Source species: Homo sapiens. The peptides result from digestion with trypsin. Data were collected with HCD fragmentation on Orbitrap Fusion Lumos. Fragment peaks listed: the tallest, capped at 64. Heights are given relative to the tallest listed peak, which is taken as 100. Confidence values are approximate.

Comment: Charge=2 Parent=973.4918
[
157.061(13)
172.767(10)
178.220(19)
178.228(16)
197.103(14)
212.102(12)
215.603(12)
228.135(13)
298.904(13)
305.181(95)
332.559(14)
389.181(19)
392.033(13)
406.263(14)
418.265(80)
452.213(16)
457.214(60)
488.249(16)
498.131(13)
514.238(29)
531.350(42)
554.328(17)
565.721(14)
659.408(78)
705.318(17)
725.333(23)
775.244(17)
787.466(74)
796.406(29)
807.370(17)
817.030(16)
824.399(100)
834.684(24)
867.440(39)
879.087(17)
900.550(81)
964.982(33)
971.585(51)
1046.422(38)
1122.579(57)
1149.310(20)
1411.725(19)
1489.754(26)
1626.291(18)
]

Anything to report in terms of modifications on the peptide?
Yes: trioxidation on C9.

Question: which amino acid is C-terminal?
Lysine, K.

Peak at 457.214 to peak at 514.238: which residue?
The two peaks differ by 57.024; this matches glycine (G), residue mass 57.021.

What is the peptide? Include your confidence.
1. GRDQGPNVC[Trioxidation]ALQQILGTK (prob. 0.90)

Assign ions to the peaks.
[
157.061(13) ?
172.767(10) ?
178.220(19) ?
178.228(16) ?
197.103(14) b2-NH3
212.102(12) internal PN
215.603(12) ?
228.135(13) ?
298.904(13) ?
305.181(95) y3
332.559(14) ?
389.181(19) ?
392.033(13) ?
406.263(14) ?
418.265(80) y4
452.213(16) ?
457.214(60) b4
488.249(16) ?
498.131(13) ?
514.238(29) b5
531.350(42) y5
554.328(17) ?
565.721(14) ?
659.408(78) y6
705.318(17) ?
725.333(23) b7
775.244(17) ?
787.466(74) y7
796.406(29) a8
807.370(17) b8-NH3
817.030(16) ?
824.399(100) b8
834.684(24) ?
867.440(39) ?
879.087(17) ?
900.550(81) y8
964.982(33) parent-NH3(2+)
971.585(51) y9
1046.422(38) b10
1122.579(57) y10
1149.310(20) ?
1411.725(19) ?
1489.754(26) y14
1626.291(18) ?
]

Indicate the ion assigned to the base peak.
m/z 824.399 is assigned as b8, that is, the first 8 residues (GRDQGPNV), charge 1+.

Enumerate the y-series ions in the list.
y3, y4, y5, y6, y7, y8, y9, y10 and y14.

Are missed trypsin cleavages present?
The missed-cleavage count is 1, with no cut after R2.